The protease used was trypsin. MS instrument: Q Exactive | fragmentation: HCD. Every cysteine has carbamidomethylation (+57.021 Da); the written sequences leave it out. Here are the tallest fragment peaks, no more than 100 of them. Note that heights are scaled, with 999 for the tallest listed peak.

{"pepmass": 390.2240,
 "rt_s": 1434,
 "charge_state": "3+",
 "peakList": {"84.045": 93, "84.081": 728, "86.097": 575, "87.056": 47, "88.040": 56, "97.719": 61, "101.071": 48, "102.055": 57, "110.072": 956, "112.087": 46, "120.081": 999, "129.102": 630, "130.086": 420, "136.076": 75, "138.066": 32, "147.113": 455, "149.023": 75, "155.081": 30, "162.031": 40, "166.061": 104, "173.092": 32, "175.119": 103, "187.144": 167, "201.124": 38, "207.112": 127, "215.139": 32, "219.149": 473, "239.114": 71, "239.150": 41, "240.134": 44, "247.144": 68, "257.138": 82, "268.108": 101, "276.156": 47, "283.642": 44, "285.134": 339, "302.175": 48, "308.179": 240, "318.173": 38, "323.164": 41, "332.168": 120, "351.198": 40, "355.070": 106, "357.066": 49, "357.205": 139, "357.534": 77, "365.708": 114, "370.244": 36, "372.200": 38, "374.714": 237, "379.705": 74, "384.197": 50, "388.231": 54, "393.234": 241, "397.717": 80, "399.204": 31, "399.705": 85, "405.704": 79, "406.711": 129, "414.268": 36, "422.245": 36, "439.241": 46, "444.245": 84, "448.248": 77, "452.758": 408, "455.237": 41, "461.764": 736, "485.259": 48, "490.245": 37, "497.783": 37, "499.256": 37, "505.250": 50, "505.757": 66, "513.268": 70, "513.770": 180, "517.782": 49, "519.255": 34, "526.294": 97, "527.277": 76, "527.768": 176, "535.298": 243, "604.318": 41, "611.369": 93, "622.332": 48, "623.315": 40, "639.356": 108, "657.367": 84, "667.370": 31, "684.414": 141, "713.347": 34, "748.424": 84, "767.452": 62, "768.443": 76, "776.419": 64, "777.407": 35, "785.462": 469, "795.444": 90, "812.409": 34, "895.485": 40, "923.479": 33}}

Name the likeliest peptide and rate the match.
- VFHTNRGPIK | almost certain

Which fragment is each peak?
84.081: imm. K-NH3, 86.097: imm. L/I, 87.056: imm. N, 110.072: imm. H, 112.087: imm. R-NH3, 120.081: imm. F, 129.102: y1-H2O, 130.086: y1-NH3, 147.113: y1, 155.081: int. GP, 219.149: a2, 239.114: int. HT, 247.144: b2, 257.138: int. FH-CO, 285.134: int. FH, 308.179: y8^3+, 372.200: int. TNR, 393.234: y7^2+, 406.711: b7^2+, 414.268: y4, 452.758: y8-H2O^2+, 455.237: b8^2+, 461.764: y8^2+, 526.294: y9-H2O^2+, 535.298: y9^2+, 684.414: y6, 767.452: y7-H2O, 785.462: y7, 812.409: b7